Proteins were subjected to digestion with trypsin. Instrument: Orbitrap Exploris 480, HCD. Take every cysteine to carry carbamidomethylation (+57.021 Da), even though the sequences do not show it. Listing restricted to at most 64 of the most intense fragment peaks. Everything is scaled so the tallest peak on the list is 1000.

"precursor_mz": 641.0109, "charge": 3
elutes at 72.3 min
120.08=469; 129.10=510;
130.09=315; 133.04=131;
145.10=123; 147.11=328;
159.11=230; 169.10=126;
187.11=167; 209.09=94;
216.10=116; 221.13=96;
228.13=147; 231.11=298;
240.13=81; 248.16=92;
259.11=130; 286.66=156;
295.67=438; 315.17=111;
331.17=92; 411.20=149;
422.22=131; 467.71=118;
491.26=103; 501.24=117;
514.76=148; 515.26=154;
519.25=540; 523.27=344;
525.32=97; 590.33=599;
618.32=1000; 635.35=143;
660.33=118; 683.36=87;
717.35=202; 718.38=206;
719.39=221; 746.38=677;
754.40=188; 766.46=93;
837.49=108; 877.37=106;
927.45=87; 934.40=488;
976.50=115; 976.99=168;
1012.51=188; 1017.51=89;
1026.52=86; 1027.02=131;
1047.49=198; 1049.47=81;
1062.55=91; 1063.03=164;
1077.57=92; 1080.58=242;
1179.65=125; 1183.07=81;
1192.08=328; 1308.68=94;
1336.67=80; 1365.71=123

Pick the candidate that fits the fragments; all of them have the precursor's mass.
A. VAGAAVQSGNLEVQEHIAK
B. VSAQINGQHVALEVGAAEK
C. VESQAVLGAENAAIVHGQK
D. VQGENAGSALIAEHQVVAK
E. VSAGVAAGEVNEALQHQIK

Which one? E, VSAGVAAGEVNEALQHQIK.

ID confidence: 99%
Explained peaks: [(129.10, "y1-H2O"), (130.09, "y1-NH3"), (147.11, "y1"), (159.11, "a2"), (169.10, "b2-H2O"), (187.11, "b2"), (216.10, "int SAG"), (228.13, "int AGV"), (240.13, "b3-H2O"), (315.17, "b4"), (525.32, "y4"), (590.33, "y10++"), (683.36, "y12++"), (754.40, "y14++"), (766.46, "y6"), (837.49, "y7"), (1080.58, "y9"), (1179.65, "y10"), (1365.71, "y12")]